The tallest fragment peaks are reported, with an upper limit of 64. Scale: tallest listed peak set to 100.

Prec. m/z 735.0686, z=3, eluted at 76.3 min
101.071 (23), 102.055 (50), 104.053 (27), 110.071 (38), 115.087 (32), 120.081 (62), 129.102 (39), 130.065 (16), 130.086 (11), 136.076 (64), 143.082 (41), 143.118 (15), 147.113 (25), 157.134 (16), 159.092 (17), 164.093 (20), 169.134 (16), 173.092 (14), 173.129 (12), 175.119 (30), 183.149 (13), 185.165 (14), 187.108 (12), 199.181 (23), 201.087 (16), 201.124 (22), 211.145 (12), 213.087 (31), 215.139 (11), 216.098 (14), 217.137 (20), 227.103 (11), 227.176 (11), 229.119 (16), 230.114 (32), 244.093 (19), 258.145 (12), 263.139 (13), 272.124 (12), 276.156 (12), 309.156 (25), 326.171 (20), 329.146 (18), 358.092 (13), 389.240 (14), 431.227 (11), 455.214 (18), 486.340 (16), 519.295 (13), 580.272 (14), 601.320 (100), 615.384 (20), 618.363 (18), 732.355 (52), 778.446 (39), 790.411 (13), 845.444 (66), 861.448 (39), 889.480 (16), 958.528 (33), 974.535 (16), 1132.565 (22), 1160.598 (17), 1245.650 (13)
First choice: AAEPPNPLVNELIIMPDIEK [probable]
Modified residues: none; Theoretical neutral mass: 2202.1606 Da; Precursor mass error: +10.6 ppm; Matched intensity: 46%; Bond coverage: 13 of 19; Cleavage: one end was not made by the enzyme; Stretches of unproven order: P4-N6, P7-L8, N10-E11, P16-D17
Fragment ions:
102.055: imm(E)
104.053: imm(M)
115.087: a(2)
129.102: y(1)-H2O
130.086: y(1)-NH3
143.082: b(2)
147.113: y(1)
258.145: y(2)-H2O
272.124: b(3)
276.156: y(2)
309.156: PPN internal
326.171: PDI internal
389.240: y(3)
455.214: PDIE internal
519.295: PPNPL internal
580.272: b(6)
601.320: y(5)
618.363: PPNPLV internal
732.355: y(6)
790.411: b(8)
845.444: y(7)
889.480: b(9)
958.528: y(8)
1132.565: b(11)
1245.650: b(12)

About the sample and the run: The digest was prepared with trypsin. The method of fragmentation was HCD.